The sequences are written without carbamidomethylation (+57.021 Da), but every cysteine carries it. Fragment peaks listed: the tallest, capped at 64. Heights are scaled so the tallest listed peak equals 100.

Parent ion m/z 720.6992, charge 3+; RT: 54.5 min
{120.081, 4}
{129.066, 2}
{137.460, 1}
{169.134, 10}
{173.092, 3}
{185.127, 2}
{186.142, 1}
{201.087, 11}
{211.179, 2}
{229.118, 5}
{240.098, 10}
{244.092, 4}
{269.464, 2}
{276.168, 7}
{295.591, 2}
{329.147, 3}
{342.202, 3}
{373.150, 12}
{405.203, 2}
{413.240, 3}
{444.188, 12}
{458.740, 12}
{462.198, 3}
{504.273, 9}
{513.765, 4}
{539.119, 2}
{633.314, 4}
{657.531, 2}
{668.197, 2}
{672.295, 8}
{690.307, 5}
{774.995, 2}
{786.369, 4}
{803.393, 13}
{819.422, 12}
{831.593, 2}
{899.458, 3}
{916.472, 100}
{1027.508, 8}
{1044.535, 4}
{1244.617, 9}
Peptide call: ENFAIDLIAEQPVSEVETR [0.99]
PTMs: none
Precursor error: +0.5 ppm
Intensity explained: 86%
Backbone bonds with an ion: 12 of 18
Protein match: NADH dehydrogenase [ubiquinone] iron-sulfur protein 6, mitochondrial (NDUFS6, O75380)
Neutral mass: 2159.076 Da
Order taken from the database: E1-N2, F3-A4, I5-D6, A9-E10, V13-S14, T18-R19
Fragment ions: 120.08 imm F | 173.09 int. AE-CO | 185.13 int. AI | 201.09 int. AE | 229.12 int. ID | 244.09 b2 | 276.17 y2 | 329.15 int. AEQ | 342.20 int. IDL | 373.15 b3-H2O | 405.20 y3 | 413.24 int. AIDL | 444.19 b4-H2O | 458.74 y8++ | 462.20 b4 | 504.27 y4 | 513.77 y9-H2O++ | 633.31 y5 | 672.30 b6-H2O | 690.31 b6 | 786.37 b7-NH3 | 803.39 b7 | 819.42 y7 | 899.46 b8-NH3 | 916.47 b8 | 1027.51 y9-NH3 | 1044.54 y9 | 1244.62 b11

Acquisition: Biological source: Homo sapiens. The peptide ions were fragmented by HCD.